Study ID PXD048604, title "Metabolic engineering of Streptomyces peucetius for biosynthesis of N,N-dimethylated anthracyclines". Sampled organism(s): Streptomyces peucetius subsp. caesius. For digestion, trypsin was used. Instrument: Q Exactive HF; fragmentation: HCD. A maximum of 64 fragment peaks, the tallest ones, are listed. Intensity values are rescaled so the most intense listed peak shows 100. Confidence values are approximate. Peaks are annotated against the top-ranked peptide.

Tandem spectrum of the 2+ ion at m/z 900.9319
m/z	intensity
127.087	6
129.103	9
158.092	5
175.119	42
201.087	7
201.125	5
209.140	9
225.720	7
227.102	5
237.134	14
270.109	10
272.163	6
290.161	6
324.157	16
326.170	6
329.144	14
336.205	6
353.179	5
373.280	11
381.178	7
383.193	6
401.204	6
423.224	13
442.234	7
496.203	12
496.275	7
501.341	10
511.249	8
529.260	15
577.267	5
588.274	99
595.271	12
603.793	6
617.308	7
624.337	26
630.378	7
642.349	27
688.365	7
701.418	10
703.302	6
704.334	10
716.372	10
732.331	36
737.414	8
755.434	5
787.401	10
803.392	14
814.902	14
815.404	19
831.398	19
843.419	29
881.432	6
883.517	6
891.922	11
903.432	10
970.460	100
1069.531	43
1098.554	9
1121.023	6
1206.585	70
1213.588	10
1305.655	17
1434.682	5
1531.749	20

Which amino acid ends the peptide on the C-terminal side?
Arginine [R].

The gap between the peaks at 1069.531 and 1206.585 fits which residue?
Gap: 137.054 | Match: histidine (H) | Residue mass: 137.059

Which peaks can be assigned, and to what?
y1 +R 175.119; y6 588.274; y7 +D 703.302; y10 +APV 970.460; y11 +V 1069.531; y12 +H 1206.585; y12^2+ 603.793; y13 +V 1305.655; y14 +E 1434.682; y15 +P 1531.749; y16^2+ +P 814.902; y17^2+ +G 843.419; b3 +DGP 270.109; b5 +PE 496.203; b6 +V 595.271; b7 +H 732.331; b8 +V 831.398; b11 +APV 1098.554; b12 +D 1213.588; y1-NH3 158.092; b6-H2O 577.267; a7 704.334; precursor-H2O^2+ 891.922; int. VH-CO 209.140; int. PE 227.102; int. VH 237.134; int. PPE 324.157; int. PEV 326.170; int. VDGG 329.144; int. VHV 336.205; int. GPPE 381.178; int. APVD 383.193; int. PPEV 423.224; y16^2+ isotope 815.404

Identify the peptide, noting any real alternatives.
DGPPEVHVAPVDGGPSDR, confident, 99%